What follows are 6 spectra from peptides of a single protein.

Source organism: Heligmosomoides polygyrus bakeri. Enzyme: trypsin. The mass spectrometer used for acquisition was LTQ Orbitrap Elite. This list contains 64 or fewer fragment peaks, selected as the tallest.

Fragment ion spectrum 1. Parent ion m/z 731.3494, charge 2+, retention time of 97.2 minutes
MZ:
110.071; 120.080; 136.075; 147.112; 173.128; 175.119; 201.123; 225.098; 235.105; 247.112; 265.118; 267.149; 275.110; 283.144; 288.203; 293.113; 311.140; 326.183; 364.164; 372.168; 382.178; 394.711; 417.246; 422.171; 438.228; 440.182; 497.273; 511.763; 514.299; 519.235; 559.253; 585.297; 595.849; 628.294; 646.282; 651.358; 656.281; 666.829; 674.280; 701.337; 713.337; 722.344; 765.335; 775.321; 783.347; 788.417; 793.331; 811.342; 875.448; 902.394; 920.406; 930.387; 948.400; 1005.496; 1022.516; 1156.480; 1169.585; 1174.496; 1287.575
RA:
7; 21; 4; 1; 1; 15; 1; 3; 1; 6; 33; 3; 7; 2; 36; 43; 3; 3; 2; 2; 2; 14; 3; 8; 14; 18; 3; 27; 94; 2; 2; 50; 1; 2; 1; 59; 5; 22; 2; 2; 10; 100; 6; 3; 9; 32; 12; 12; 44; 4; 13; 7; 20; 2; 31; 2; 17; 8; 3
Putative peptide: EYFFSHHPELR - confident, 99%
Ion assignments: 110.071 immonium H; 120.080 immonium F; 136.075 immonium Y; 175.119 y1; 225.098 internal-SH; 265.118 a2; 283.144 internal-YF-CO; 288.203 y2; 293.113 b2; 311.140 internal-YF; 326.183 y5++; 364.164 internal-HPE; 372.168 internal-FSH; 382.178 internal-FFS; 394.711 y6++; 417.246 y3; 422.171 b3-H2O; 438.228 y7++; 440.182 b3; 497.273 y4-NH3; 511.763 y8++; 514.299 y4; 519.235 internal-FFSH; 585.297 y9++; 651.358 y5; 666.829 y10++; 674.280 b5; 722.344 p-H2O++; 783.347 a6; 788.417 y6; 793.331 b6-H2O; 811.342 b6; 875.448 y7; 920.406 a7; 930.387 b7-H2O; 948.400 b7; 1005.496 y8-NH3; 1022.516 y8; 1156.480 b9-H2O; 1169.585 y9; 1174.496 b9; 1287.575 b10

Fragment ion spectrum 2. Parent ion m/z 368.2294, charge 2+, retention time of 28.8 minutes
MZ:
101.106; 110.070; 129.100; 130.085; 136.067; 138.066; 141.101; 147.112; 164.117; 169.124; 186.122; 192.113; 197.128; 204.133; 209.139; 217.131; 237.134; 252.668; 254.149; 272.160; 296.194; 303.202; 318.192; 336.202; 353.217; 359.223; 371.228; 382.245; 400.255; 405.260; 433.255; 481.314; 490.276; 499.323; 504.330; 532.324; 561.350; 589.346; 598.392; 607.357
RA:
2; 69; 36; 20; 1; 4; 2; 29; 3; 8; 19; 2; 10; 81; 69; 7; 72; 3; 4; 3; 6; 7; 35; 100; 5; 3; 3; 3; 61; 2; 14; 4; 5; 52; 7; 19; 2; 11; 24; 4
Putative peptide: HVVPVGK - confident, 99%
Ion assignments: 101.106 immonium K; 110.070 immonium H; 129.100 y1-H2O; 130.085 y1-NH3; 147.112 y1; 186.122 y2-H2O; 197.128 internal-VP; 204.133 y2; 209.139 a2; 217.131 b4++; 237.134 b2; 254.149 internal-PVG; 296.194 internal-VVP; 303.202 y3; 318.192 b3-H2O; 336.202 b3; 353.217 internal-VPVG; 359.223 p-H2O++; 382.245 y4-H2O; 400.255 y4; 405.260 a4; 433.255 b4; 499.323 y5; 504.330 a5; 532.324 b5; 561.350 a6; 589.346 b6; 598.392 y6

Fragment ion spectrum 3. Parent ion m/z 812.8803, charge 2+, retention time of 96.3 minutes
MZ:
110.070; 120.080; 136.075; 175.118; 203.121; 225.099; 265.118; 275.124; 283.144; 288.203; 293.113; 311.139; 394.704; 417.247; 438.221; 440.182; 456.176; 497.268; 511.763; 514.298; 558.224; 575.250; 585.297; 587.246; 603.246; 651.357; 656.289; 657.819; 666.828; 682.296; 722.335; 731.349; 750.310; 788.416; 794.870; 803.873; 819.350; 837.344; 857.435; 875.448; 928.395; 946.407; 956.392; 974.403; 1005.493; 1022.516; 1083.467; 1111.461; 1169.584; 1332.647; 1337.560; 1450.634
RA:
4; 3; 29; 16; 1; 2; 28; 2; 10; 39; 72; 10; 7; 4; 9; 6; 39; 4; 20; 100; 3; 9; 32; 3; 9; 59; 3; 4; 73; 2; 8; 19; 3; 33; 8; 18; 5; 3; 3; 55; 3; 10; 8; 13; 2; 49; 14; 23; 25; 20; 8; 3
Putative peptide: YEYFFSHHPELR - confident, 99%
Ion assignments: 110.070 immonium H; 120.080 immonium F; 136.075 immonium Y; 175.118 y1; 225.099 internal-SH; 265.118 a2; 275.124 internal-HH; 283.144 internal-YF-CO; 288.203 y2; 293.113 b2; 311.139 internal-YF; 417.247 y3; 440.182 internal-EYF; 456.176 b3; 497.268 y4-NH3; 511.763 y8++; 514.298 y4; 575.250 a4; 585.297 y9++; 587.246 internal-EYFF; 603.246 b4; 651.357 y5; 657.819 y10-H2O++; 666.828 y10++; 731.349 y11++; 750.310 b5; 788.416 y6; 803.873 p-H2O++; 837.344 b6; 857.435 y7-H2O; 875.448 y7; 946.407 a7; 956.392 b7-H2O; 974.403 b7; 1005.493 y8-NH3; 1022.516 y8; 1083.467 a8; 1111.461 b8; 1169.584 y9; 1332.647 y10; 1337.560 b10; 1450.634 b11

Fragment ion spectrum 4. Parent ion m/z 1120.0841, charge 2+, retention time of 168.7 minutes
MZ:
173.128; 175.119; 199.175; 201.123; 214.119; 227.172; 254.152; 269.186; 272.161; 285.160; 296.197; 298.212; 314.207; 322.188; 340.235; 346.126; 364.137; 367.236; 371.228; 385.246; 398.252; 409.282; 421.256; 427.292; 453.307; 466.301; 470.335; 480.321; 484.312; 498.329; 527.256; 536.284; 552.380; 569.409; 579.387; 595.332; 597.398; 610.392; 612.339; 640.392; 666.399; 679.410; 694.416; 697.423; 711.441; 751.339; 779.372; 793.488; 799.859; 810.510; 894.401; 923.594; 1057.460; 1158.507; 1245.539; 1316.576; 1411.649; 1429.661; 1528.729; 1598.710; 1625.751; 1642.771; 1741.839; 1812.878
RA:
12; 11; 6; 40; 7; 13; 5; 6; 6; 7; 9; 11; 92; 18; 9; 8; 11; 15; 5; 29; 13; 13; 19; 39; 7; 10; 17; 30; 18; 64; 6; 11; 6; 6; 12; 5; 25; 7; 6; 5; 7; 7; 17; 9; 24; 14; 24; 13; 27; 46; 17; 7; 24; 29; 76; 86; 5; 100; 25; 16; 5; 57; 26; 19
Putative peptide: SLLLAVNVLASTYDNEDVFR - confident, 99%
Ion assignments: 173.128 a2; 175.119 y1; 201.123 b2; 214.119 internal-VN; 254.152 internal-LAS-H2O; 272.161 internal-LAS; 296.197 b3-H2O; 298.212 internal-LLA; 314.207 b3; 322.188 y2; 371.228 internal-VLAS; 409.282 b4-H2O; 421.256 y3; 427.292 b4; 470.335 a5; 480.321 b5-H2O; 498.329 b5; 536.284 y4; 579.387 b6-H2O; 597.398 b6; 694.416 b7-NH3; 711.441 b7; 779.372 y6; 793.488 b8-NH3; 810.510 b8; 894.401 y7; 923.594 b9; 1057.460 y8; 1158.507 y9; 1245.539 y10; 1316.576 y11; 1411.649 y12-H2O; 1429.661 y12; 1528.729 y13; 1625.751 y14-NH3; 1642.771 y14; 1741.839 y15; 1812.878 y16

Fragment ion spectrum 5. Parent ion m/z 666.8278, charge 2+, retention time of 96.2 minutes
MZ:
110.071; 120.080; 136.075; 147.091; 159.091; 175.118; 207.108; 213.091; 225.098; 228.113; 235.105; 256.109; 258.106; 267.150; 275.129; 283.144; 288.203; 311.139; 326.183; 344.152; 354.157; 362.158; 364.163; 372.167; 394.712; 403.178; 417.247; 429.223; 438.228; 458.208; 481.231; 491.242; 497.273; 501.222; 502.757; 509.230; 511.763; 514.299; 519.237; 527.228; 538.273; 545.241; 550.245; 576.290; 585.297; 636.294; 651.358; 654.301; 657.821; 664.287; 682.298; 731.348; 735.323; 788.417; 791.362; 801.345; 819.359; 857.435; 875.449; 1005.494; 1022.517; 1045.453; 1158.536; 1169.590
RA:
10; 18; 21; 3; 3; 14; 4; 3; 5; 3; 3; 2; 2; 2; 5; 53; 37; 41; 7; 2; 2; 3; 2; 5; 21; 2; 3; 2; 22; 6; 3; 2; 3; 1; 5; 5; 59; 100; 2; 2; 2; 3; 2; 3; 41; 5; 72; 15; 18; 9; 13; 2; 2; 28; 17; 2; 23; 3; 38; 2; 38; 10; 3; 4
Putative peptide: YFFSHHPELR - confident, 99%
Ion assignments: 110.071 immonium H; 120.080 immonium F; 136.075 immonium Y; 175.118 y1; 225.098 internal-SH; 283.144 a2; 288.203 y2; 311.139 b2; 326.183 y5++; 354.157 internal-FSH-H2O; 362.158 internal-SHH; 364.163 internal-HPE; 372.167 internal-FSH; 394.712 y6++; 417.247 y3; 429.223 y7-H2O++; 438.228 y7++; 458.208 b3; 497.273 y4-NH3; 501.222 internal-HHPE; 502.757 y8-H2O++; 509.230 internal-FSHH; 511.763 y8++; 514.299 y4; 519.237 internal-FFSH; 527.228 b4-H2O; 545.241 b4; 576.290 y9-H2O++; 585.297 y9++; 651.358 y5; 654.301 a5; 657.821 p-H2O++; 664.287 b5-H2O; 682.298 b5; 788.417 y6; 791.362 a6; 801.345 b6-H2O; 819.359 b6; 857.435 y7-H2O; 875.449 y7; 1005.494 y8-NH3; 1022.517 y8; 1045.453 b8; 1158.536 b9; 1169.590 y9

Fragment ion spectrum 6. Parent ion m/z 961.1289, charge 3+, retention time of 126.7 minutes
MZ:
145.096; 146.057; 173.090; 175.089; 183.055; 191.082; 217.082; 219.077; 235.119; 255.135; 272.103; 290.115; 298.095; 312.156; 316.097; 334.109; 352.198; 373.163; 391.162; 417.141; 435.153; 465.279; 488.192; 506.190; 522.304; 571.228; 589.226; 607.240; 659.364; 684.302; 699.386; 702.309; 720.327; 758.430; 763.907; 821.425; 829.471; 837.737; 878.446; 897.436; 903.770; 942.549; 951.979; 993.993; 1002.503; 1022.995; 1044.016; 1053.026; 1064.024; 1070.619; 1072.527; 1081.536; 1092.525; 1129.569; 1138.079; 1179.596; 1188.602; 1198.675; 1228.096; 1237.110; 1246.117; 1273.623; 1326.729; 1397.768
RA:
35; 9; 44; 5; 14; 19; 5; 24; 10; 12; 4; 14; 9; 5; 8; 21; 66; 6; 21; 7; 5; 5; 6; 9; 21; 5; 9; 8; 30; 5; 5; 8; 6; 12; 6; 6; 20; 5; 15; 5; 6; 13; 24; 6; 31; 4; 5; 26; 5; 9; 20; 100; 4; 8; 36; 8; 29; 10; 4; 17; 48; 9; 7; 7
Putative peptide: TAW(diox)DTLGTTFNDEAQQQLAVHGLPHV - fairly confident, 90%
Ion assignments: 145.096 a2; 173.090 b2; 217.082 internal-DT; 235.119 internal-PH; 290.115 internal-AW(diox); 352.198 y3; 391.162 b3; 417.141 internal-W(diox)DT-H2O; 435.153 internal-W(diox)DT; 465.279 y4; 506.190 b4; 522.304 y5; 589.226 b5-H2O; 607.240 b5; 659.364 y6; 699.386 y13++; 702.309 b6-H2O; 720.327 b6; 758.430 y7; 763.907 y14++; 821.425 y15++; 829.471 y8; 878.446 y16++; 903.770 y24+++; 942.549 y9; 951.979 y17++; 993.993 y18-NH3++; 1002.503 y18++; 1044.016 y19-H2O++; 1053.026 y19++; 1070.619 y10; 1072.527 y20-H2O++; 1081.536 y20++; 1129.569 y21-NH3++; 1138.079 y21++; 1179.596 y22-H2O++; 1188.602 y22++; 1198.675 y11; 1237.110 y23-H2O++; 1246.117 y23++; 1326.729 y12; 1397.768 y13

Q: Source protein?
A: GLOBIN domain-containing protein (HPBE_LOCUS7986, A0A183FL83).

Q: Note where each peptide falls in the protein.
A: HVVPVGK (5-11), YEYFFSHHPELR (23-34), EYFFSHHPELR (24-34), YFFSHHPELR (25-34), SLLLAVNVLASTYDNEDVFR (60-79), TAWDTLGTTFNDEAQQQLAVHGLPHV (123-148).

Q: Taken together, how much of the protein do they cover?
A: 44% of the sequence (65 out of 148 residues).